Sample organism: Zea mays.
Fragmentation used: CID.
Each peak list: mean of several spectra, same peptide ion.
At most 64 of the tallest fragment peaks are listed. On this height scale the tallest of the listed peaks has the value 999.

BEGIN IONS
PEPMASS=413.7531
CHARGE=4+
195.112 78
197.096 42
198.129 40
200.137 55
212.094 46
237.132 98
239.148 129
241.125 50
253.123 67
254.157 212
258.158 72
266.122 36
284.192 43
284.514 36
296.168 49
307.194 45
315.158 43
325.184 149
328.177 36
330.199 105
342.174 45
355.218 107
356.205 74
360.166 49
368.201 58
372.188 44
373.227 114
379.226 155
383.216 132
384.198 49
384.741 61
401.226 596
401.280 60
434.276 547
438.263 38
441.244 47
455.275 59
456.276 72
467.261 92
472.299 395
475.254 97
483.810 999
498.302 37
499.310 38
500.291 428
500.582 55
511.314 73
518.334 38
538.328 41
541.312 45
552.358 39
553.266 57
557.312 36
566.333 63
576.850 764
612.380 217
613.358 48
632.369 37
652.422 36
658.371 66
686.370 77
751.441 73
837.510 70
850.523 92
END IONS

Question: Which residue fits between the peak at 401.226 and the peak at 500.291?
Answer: Observed 99.065, residue mass 99.068, matched to valine (V).

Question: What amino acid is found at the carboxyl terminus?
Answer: That is arginine (R).

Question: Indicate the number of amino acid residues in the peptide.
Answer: Residue count: 13.

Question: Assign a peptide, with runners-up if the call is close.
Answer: RPFVWVVRPNLIR - very strong

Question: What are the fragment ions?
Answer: y8(2+) 483.81; y9(2+) 576.85; b3 401.23; y7(2+) 434.28; b4 500.29; a4 472.30; y5 612.38; b2 254.16; int(PNL) 325.18; b3-18 383.22; a3 373.23; b2-17 237.13; int(VRPN) 467.26; y7-17 850.52; b5 686.37; y6-17 751.44; a5 658.37; y6(2+) 384.74; y3 401.28; int(RPN) 368.20; b3-17 384.20; int(WVVR) 541.31; int(PNLI) 438.26; y4-17 498.30

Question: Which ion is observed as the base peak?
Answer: What appears at m/z 483.810 is y8(2+), namely the last 8 residues (VVRPNLIR), charge 2+.